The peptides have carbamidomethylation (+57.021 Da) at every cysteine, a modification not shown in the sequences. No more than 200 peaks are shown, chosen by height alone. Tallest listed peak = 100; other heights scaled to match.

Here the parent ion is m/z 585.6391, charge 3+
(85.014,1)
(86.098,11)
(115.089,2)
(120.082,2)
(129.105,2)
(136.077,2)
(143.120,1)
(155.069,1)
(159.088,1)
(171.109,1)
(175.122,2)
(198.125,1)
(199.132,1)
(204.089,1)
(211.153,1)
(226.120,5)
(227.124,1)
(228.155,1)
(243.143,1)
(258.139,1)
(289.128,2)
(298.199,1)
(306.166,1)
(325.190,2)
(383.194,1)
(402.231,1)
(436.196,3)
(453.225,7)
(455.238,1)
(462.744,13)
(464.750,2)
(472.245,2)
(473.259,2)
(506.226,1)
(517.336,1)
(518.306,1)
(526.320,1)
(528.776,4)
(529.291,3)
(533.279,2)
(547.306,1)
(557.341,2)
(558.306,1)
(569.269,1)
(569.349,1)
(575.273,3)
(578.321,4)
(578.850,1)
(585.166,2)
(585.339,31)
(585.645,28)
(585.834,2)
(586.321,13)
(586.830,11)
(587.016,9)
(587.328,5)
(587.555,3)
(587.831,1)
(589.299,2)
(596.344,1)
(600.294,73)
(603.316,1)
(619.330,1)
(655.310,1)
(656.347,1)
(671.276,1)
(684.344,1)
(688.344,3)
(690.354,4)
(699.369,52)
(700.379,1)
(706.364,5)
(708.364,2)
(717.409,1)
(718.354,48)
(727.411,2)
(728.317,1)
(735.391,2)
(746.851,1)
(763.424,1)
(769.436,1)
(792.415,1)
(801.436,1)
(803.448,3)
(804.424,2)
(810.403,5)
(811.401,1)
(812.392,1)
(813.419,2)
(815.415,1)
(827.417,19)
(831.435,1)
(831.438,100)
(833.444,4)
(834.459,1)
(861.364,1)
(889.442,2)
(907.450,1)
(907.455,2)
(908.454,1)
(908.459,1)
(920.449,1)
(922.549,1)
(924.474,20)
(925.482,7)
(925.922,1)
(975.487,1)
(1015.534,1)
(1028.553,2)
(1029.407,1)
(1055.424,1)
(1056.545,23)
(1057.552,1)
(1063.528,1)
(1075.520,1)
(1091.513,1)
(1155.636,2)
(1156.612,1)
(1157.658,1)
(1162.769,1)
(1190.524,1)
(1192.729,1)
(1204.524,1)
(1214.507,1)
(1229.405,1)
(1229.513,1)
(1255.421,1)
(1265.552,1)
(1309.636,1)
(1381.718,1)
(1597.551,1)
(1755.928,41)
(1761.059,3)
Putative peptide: DGIRFELPQVFFMR (almost certain)
Formula: C82H123N21O20S | Calculated mass: 1753.8974 Da | Mass error: -1.1 ppm | Share of listed intensity explained: 47% | Cleavages seen: 9 of 13 | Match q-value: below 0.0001 | Neutral mass: 1753.895 Da
Marked peaks: 86.098 -> immonium L/I, 120.082 -> immonium F, 175.122 -> y(1), 198.125 -> int PQ-CO, 226.120 -> int PQ, 227.124 -> int PQ+i, 289.128 -> y(2)-NH3, 436.196 -> y(3)-NH3, 453.225 -> y(3), 462.744 -> y(7)²⁺, 464.750 -> b(8)²⁺, 528.776 -> b(9)²⁺, 578.321 -> b(10)²⁺, 589.299 -> b(5), 600.294 -> y(4), 690.354 -> a(6), 699.369 -> y(5), 718.354 -> b(6), 735.391 -> y(11)²⁺, 810.403 -> y(6)-NH3, 811.401 -> y(6)-NH3+i, 813.419 -> b(7)-H2O, 827.417 -> y(6), 831.435 -> b(7), 907.455 -> y(7)-NH3, 908.454 -> y(7)-NH3+i, 908.459 -> y(7)-NH3+i, 924.474 -> y(7), 925.482 -> y(7)+i, 1028.553 -> a(9), 1056.545 -> b(9), 1057.552 -> b(9)+i, 1155.636 -> b(10)

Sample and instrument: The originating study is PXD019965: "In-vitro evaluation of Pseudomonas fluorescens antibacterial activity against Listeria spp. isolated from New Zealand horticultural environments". Material from Pseudomonas fluorescens was analysed. The sample: material: cells; medium: BHI broth; time: 24 h growth; extract: whole-cell lysate, tryptic digest. Protease used: trypsin. Data were collected on TripleTOF 6600.